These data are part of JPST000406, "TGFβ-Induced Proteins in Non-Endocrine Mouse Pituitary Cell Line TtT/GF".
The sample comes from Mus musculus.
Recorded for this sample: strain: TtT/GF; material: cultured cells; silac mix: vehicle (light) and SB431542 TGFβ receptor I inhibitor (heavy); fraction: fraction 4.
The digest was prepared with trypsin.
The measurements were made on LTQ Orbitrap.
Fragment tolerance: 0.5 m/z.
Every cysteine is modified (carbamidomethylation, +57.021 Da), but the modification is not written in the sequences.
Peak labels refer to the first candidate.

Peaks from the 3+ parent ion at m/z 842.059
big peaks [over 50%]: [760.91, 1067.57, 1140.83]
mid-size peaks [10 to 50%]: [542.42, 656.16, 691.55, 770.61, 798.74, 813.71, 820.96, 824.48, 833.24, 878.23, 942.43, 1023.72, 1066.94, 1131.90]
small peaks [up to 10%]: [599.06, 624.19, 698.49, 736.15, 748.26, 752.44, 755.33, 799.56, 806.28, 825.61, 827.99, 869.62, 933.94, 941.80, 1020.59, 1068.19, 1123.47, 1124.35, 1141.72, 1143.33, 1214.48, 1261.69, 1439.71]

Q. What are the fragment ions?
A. {"y9++": 542.42, "b5-H2O": 624.19, "y11++": 656.16, "y12++": 691.55, "y13++": 748.26, "y19+++ or b13-H2O++": 760.91, "y14++": 813.71, "y15++": 878.23, "y16++": 942.43, "y17++": 1023.72, "b18++ or y18++": 1066.94, "y19-H2O++ or y19-NH3++": 1131.90, "y19++": 1140.83, "b9": 1143.33, "b10": 1214.48}

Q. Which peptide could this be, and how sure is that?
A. DEFSYQEMIANLPLCSHPNPR[Label:13C(6)], secure

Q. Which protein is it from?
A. Spermidine synthase (Srm, Q64674), residues 75 to 95.